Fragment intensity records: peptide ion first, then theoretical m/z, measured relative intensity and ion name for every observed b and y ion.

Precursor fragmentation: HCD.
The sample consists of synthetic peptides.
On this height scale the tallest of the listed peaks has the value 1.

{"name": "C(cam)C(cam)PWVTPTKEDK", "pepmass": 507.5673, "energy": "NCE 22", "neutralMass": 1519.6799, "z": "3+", "mass": [147.113,262.140,321.069,359.193,409.716,552.290,600.817,604.201,620.325,630.281,703.269,717.378,804.317,818.425], "h": [0.18,0.05,0.29,0.21,0.12,0.04,1.00,0.10,0.04,0.08,0.14,0.34,0.03,0.08], "label": ["y1","y2","b2","y6++","y7++","y9++","y10++","b4","y5","b10++","b5","y6","b6","y7"]}

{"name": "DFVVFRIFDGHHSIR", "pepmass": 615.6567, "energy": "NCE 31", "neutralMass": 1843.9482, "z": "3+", "mass": [175.119,256.651,263.103,288.203,325.180,353.691,362.171,375.235,512.294,619.331,667.338,692.865,706.374,742.399,791.934,821.401,877.493,1139.588,1196.610,1333.669], "h": [0.22,0.13,0.50,0.03,0.08,0.36,0.16,0.16,0.38,0.08,0.03,0.40,0.18,1.00,0.94,0.03,0.12,0.19,0.10,0.03], "label": ["y1","y4++","b2","y2","y5++","y6++","b3","y3","y4","y10++","b11++","y11++","y6","y12++","y13++","y7","b7","b9","b10","b11"]}

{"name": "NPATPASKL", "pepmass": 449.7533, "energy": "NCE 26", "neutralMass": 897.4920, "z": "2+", "mass": [132.102,212.103,258.163,260.197,283.140,308.687,347.229,384.188,392.732,418.266,515.319,552.278,616.366,639.310,687.404,784.456], "h": [0.11,0.33,0.09,0.07,0.18,0.01,0.10,0.16,0.81,0.07,1.00,0.02,0.47,0.05,0.28,0.05], "label": ["y1","b2","y5++","y2","b3","y6++","y3","b4","y8++","y4","y5","b6","y6","b7","y7","y8"]}

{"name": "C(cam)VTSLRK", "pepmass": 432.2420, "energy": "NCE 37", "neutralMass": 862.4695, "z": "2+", "mass": [147.113,252.169,260.106,302.692,303.214,359.189,361.154,416.298,503.330,604.378,703.446], "h": [0.14,0.01,0.10,0.04,0.06,0.01,0.02,0.05,0.23,1.00,0.13], "label": ["y1","y4++","b2","y5++","y2","b6++","b3","y3","y4","y5","y6"]}

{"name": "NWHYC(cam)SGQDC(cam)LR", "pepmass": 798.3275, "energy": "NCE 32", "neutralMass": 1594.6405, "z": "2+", "mass": [175.119,301.130,438.188,448.234,563.261,648.266,741.306,835.373,995.403,1158.467,1295.526], "h": [0.08,0.19,0.40,0.25,0.04,0.80,0.07,0.29,0.86,1.00,0.23], "label": ["y1","b2","b3","y3","y4","y10++","y11++","y7","y8","y9","y10"]}

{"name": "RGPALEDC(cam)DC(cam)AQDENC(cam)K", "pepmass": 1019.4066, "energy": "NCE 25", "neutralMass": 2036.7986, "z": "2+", "mass": [307.143,421.186,550.229,665.256,739.373,946.354,1014.431,1024.382,1299.440,1373.557,1488.584], "h": [0.46,0.36,0.80,0.30,0.59,0.40,1.00,0.65,0.59,0.36,0.82], "label": ["y2","y3","y4","y5","b7","b16++","b9","y8","y10","b12","b13"]}

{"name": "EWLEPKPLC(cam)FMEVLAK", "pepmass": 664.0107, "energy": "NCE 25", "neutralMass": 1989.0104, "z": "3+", "mass": [147.113,218.150,316.129,419.231,429.213,430.302,499.246,558.256,559.345,604.314,668.362,690.385,716.888,781.409,837.454,837.952,997.485,1207.621], "h": [0.01,0.01,0.07,0.01,0.02,0.01,0.01,0.01,0.04,0.10,0.03,0.05,1.00,0.18,0.08,0.42,0.03,0.14], "label": ["y1","y2","b2","y7++","b3","y4","y8++","b4","y5","y10++","y11++","y6","y12++","y13++","y7","y14++","y8","y10"]}